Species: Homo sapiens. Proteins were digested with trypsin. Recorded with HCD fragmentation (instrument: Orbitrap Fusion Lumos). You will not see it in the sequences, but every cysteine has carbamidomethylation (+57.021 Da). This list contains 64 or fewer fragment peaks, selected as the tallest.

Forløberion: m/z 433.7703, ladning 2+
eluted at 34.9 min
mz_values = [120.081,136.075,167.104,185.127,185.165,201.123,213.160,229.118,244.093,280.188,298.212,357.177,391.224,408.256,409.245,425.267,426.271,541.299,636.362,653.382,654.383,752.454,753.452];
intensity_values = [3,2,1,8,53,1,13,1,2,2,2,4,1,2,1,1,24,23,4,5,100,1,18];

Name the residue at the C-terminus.
R = arginine.

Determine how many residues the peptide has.
Residue count: 7.

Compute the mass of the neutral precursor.
Mass (neutral) 865.526 Da, computed as (m/z − 1.00728) × 2.

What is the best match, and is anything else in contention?
LVLDQLR[+10.0083]
Match confidence: near certain
Close rivals: -

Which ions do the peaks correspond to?
y1	185.13
y2	298.21
y3	426.27
y4	541.30
y5	654.38
y6	753.45
b2	213.16
y3-NH3	409.25
a2	185.17
internal LD-CO	201.12
internal LD	229.12
internal DQ	244.09
internal LDQ	357.18

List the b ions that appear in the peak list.
b2.

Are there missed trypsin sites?
The peptide contains none.

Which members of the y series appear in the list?
y1, y2, y3, y4, y5 and y6.